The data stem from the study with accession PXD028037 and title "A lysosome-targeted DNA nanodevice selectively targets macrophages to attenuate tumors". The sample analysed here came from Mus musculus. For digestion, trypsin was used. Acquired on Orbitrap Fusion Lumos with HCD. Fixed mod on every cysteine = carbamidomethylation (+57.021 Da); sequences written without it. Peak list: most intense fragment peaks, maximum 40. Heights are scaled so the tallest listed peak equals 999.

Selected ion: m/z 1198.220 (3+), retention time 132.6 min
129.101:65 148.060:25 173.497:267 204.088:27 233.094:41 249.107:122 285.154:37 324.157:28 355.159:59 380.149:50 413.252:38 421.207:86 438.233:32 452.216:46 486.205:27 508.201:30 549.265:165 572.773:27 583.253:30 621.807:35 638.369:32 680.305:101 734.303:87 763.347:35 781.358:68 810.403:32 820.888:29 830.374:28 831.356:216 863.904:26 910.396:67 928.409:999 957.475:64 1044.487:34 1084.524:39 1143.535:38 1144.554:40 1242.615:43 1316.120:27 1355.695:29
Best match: VGGAKPAGGDFGEVLNSTANATSTMTTEPPPEQMTE (90%)
Modified residues: none
Elemental formula: C150H238N40O58S2
Explained intensity: 79%
Bond coverage: 15 of 35
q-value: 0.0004
Protein: Tumor protein D52 (Tpd52, Q62393)
Location: 187-222
Neutral mass: 3591.638 Da
Specificity: one end was not made by the enzyme
Residues the ladder does not order: V1-A4, P6-G8, G9-D10, G12-E13, N16-E28, P31-E32
What each peak is: {"129.101": "a2", "148.060": "y1", "233.094": "internal-TM", "249.107": "y2", "285.154": "b4", "324.157": "internal-EPP", "355.159": "internal-PEQ", "380.149": "y3", "413.252": "b5", "421.207": "internal-EPPP", "452.216": "internal-PPEQ", "508.201": "y4", "549.265": "internal-PPPEQ", "583.253": "internal-PPEQM", "621.807": "b14^2+", "638.369": "b8", "680.305": "internal-PPPEQM", "734.303": "y6", "810.403": "b10", "820.888": "b18-NH3^2+", "831.356": "y7", "910.396": "y8-H2O", "928.409": "y8", "957.475": "b11", "1143.535": "b13", "1242.615": "b14", "1355.695": "b15"}